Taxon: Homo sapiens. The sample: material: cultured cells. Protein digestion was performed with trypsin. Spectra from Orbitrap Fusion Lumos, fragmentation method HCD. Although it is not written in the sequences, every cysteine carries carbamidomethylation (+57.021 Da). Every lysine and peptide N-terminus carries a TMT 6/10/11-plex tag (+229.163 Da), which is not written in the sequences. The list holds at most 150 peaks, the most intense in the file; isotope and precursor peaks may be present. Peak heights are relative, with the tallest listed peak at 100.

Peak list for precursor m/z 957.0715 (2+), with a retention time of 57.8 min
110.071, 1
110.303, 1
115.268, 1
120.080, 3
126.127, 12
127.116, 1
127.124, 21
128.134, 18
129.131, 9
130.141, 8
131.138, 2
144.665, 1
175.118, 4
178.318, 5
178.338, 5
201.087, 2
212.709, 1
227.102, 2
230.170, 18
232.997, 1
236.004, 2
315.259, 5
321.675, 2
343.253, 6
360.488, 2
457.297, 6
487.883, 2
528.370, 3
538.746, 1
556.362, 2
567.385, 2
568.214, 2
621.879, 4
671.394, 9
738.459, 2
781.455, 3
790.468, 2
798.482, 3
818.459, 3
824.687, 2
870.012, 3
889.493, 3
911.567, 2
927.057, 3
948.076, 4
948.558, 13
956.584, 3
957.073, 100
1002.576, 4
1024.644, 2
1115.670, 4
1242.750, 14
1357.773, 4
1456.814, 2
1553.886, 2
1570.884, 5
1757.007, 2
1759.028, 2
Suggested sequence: LNVDFALIHKER, 0.99
PTMs: only the fixed ones
Calculated monoisotopic mass: 1912.1300 Da
Mass error: -0.8 ppm
Backbone bonds with an ion: 9 of 11
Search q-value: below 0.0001
Interpreted peaks: y1 (175.118); y4 (798.482); y5 (911.567); y6 (1024.644); y8 (1242.750); y8(2+) (621.879); y9 (1357.773); y11 (1570.884); b1 (343.253); b2 (457.297); b3 (556.362); b4 (671.394); b5 (818.459); b6 (889.493); b7 (1002.576); b8 (1115.670); b11(2+) (870.012); y4-NH3 (781.455); a1 (315.259); a3 (528.370); a5 (790.468); precursor-H2O(2+) (948.076); precursor-NH3(2+) (948.558); precursor(2+) (957.073); imm. H (110.071); imm. F (120.080); whole tag (230.170); tag reporter (126.127); tag reporter (127.124); tag reporter (128.134); tag reporter (129.131); tag reporter (130.141); tag reporter (131.138)